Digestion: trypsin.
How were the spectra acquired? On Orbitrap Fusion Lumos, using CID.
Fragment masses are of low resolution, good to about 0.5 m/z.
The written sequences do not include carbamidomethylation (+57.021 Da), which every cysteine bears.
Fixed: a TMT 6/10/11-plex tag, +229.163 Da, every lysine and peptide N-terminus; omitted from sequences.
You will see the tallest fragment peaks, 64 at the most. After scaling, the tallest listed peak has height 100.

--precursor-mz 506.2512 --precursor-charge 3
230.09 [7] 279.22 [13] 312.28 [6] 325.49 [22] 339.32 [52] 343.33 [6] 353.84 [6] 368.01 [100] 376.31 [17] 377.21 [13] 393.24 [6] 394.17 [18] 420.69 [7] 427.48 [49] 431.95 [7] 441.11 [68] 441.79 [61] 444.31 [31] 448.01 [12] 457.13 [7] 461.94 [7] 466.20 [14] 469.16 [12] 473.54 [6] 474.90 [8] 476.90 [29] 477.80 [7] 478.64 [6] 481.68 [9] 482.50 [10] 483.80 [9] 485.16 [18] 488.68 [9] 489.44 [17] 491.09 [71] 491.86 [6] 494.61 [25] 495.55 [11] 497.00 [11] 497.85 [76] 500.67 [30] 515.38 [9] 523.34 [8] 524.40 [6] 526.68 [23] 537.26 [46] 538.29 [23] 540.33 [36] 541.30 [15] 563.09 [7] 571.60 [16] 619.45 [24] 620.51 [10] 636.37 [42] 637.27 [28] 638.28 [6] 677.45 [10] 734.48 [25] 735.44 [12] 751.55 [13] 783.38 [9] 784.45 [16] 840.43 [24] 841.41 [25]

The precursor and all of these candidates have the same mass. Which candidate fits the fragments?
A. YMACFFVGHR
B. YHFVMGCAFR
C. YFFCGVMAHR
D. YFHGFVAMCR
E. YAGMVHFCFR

Answer: D

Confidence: 99%
Assigned peaks:
| m/z | ion |
|---|---|
| 339.32 | b3 2+ |
| 368.01 | b4 2+ |
| 393.24 | b1 |
| 420.69 | y7 2+ |
| 441.11 | b5 2+ |
| 466.20 | y3 |
| 489.44 | y8 2+ |
| 491.09 | b6 2+ |
| 500.67 | p-H2O 3+ |
| 537.26 | y4 |
| 540.33 | b2 |
| 541.30 | b2 M+1 |
| 563.09 | y9 2+ |
| 636.37 | y5 |
| 677.45 | b3 |
| 734.48 | b4 |
| 735.44 | b4 M+1 |
| 783.38 | y6 |
| 840.43 | y7 |